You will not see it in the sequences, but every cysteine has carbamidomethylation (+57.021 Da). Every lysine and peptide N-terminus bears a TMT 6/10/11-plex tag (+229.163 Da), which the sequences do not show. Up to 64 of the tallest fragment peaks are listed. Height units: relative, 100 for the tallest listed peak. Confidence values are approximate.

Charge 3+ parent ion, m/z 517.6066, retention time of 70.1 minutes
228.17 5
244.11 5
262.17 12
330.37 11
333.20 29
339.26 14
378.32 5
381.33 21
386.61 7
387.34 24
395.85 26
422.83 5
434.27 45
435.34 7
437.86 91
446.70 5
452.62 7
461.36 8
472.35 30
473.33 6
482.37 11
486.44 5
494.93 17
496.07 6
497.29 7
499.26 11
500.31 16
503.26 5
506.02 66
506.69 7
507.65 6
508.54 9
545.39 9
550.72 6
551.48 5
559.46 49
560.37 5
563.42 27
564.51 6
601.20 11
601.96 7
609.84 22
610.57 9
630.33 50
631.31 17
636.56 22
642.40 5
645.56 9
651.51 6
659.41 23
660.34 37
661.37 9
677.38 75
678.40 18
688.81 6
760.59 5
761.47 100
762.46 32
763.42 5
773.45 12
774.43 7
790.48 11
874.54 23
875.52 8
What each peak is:
262.17 y2
330.37 y6-H2O(2+)
333.20 y3
339.26 y6(2+)
395.85 y7(2+)
434.27 y4
435.34 y4 M+1
437.86 b6(2+)
461.36 y8(2+)
472.35 b2
473.33 b2 M+1
494.93 b7(2+)
545.39 y5-H2O
559.46 b8(2+) or b3
563.42 y5
564.51 y5 M+1
609.84 b9(2+)
630.33 b4
631.31 b4 M+1
636.56 b10-H2O(2+)
645.56 b10(2+)
659.41 y6-H2O
677.38 y6
678.40 y6 M+1
761.47 b5
762.46 b5 M+1
773.45 y7-NH3
774.43 y7-NH3 M+1
790.48 y7
874.54 b6
875.52 b6 M+1
Best match: EISAMINETASR - 99%
Mods: only the fixed ones | Molecular formula: C61[13C]4H112N17[15N]O23S | Calculated mass: 1549.7973 Da | Neutral mass: 1549.798 Da | Stretches of unproven order: E1-I2, S3-A4, S11-R12

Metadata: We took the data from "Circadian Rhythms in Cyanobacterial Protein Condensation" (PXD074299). Sample source (organism): Synechococcus elongatus PCC 7942 = FACHB-805. The sample: strain: PCC 7942; time: dawn; extract: soluble supernatant fraction. The digestion used trypsin. Which instrument and fragmentation? Orbitrap Fusion Lumos and CID. Low-resolution MS/MS; allow 0.5 m/z on fragment masses.